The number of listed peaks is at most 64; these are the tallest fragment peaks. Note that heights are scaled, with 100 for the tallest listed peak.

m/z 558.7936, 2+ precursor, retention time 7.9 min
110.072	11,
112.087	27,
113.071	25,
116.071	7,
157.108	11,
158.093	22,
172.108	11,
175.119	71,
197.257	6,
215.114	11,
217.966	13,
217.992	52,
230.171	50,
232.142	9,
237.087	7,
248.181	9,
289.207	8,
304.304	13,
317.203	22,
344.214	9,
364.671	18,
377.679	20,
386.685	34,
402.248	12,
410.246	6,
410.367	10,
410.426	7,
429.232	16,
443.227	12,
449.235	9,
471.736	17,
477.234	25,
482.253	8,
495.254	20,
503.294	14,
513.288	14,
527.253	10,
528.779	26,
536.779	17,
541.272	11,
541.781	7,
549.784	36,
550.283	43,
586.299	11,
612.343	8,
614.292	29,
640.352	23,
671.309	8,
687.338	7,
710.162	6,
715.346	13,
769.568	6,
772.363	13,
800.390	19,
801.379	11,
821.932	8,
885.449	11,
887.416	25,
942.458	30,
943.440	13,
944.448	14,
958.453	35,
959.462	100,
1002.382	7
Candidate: [TMT6plex]-SC[Carbamidomethyl]HTGLGR - 99%
Elemental formula: C42[13C]4H78N15[15N]O14S
Error: +1.6 ppm
Cleavages seen: 7 of 7
Precursor neutral mass: 1115.573 Da
Order not fixed by the main ion series: none
Fragment annotation: {"175.119": "y1", "232.142": "y2", "402.248": "y4", "503.294": "y5", "640.352": "y6", "800.390": "y7", "317.203": "b1", "477.234": "b2", "614.292": "b3", "715.346": "b4", "772.363": "b5", "386.685": "b5 2+", "885.449": "b6", "443.227": "b6 2+", "942.458": "b7", "471.736": "b7 2+", "157.108": "y1-H2O", "158.093": "y1-NH3", "215.114": "y2-NH3", "377.679": "b5-H2O 2+", "289.207": "a1", "449.235": "a2", "586.299": "a3", "549.784": "prec-H2O 2+", "550.283": "prec-NH3 2+", "110.072": "imm(H)", "112.087": "imm(R-NH3)", "230.171": "whole tag"}

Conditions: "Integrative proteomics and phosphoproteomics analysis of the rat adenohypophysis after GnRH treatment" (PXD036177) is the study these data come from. Organism: Rattus norvegicus. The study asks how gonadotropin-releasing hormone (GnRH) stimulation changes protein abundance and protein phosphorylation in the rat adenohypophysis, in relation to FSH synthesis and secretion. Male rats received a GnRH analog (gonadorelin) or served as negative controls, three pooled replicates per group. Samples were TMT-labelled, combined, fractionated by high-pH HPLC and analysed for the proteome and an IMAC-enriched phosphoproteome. Conditions of this sample: material: adenohypophysis; multiplexed conditions: negative control and GnRH (gonadorelin) treated. Proteins were proteolysed with trypsin. Which instrument and fragmentation? Q Exactive HF and HCD.